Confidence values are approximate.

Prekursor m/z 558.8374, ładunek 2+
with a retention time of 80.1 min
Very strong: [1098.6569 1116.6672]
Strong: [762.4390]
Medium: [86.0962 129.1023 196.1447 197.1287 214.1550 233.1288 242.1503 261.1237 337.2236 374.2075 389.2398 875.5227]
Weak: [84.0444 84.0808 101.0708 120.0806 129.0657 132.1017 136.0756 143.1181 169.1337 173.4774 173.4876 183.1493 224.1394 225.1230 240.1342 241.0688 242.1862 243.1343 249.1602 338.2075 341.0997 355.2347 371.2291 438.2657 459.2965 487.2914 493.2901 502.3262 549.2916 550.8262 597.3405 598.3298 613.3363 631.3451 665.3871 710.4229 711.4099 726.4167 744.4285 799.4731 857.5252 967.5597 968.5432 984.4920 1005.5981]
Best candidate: QILPYIKEL
Confidence: 99%
Mods: none | Formula: C54H89N11O14 | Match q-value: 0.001 | Protein match: Serine/threonine-protein phosphatase 2A 65 kDa regulatory subunit A beta isoform (PPP2R1B, P30154) | Taxon: Homo sapiens
Assigned peaks:
84.0444,immonium E-H2O
84.0808,immonium K-NH3
86.0962,immonium L/I
101.0708,a1+
132.1017,y1+
136.0756,immonium Y
214.1550,a2+
224.1394,b2-H2O+
225.1230,b2-NH3+
242.1503,b2+
243.1343,y2-H2O+
337.2236,b3-H2O+
338.2075,b3-NH3+
355.2347,b3+
371.2291,y3-H2O+
374.2075,LPY internal
389.2398,y3+
438.2657,y7++
487.2914,ILPY internal
493.2901,b8++
502.3262,y4+
597.3405,b5-H2O+
598.3298,b5-NH3+
631.3451,PYIKE internal
665.3871,y5+
710.4229,b6-H2O+
711.4099,b6-NH3+
744.4285,y6-H2O+
762.4390,y6+
875.5227,y7+
967.5597,b8-H2O+
968.5432,b8-NH3+
1116.6672,precursor+

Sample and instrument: The sample is from Homo sapiens. Sample conditions: run type: fraction series; strain: SK-N-MC expressing HLA-A*02:01; material: cells; health: Ewing sarcoma; treatment: untreated; extract: HLA class I peptides (bb7.2 immunoprecipitation); fraction: 10. There was no protease digestion in this experiment. The measurements were made on Orbitrap Fusion.